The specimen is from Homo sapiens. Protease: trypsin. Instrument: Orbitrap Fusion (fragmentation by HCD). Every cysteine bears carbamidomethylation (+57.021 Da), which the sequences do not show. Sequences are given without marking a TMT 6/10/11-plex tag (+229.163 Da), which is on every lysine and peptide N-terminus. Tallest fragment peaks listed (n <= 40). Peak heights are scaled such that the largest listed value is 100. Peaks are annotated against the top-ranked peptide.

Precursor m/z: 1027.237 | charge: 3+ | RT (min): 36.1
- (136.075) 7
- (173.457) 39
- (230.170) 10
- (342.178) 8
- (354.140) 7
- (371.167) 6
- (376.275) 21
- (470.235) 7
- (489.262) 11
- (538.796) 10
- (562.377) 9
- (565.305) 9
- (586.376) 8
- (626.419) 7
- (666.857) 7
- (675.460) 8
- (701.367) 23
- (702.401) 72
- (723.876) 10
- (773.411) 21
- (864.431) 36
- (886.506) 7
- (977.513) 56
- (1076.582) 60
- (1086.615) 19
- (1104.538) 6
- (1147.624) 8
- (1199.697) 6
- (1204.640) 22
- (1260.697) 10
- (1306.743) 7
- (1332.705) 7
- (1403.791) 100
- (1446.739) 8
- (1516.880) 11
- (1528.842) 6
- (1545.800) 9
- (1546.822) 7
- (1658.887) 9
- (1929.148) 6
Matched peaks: 376.275 (y1) | 626.419 (y3) | 886.506 (y5) | 1086.615 (y7) | 1199.697 (y8) | 1528.842 (y11) | 586.376 (b4) | 1076.582 (b10) | 1147.624 (b11) | 1260.697 (b12) | 136.075 (imm. Y) | 230.170 (cleaved tag)
Interpretation: ASVVTASSGSALQYDTLISLMEHLK
Confidence: 90%
Not ruled out: -
Modifications: only the fixed ones | Elemental formula: C130[13C]8H229N31[15N]2O43S | Calculated mass: 3078.6677 Da | Share of listed intensity explained: 24% | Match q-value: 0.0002 | From protein: E3 ubiquitin-protein ligase UBR4 (UBR4, Q5T4S7) | Protein positions: 3253-3277 | Precursor neutral mass: 3078.689 Da | Residues whose order the peaks leave open: A1-V4, T5-S10, Q13-Y14, D15-L17, S19-L20, M21-E22, H23-L24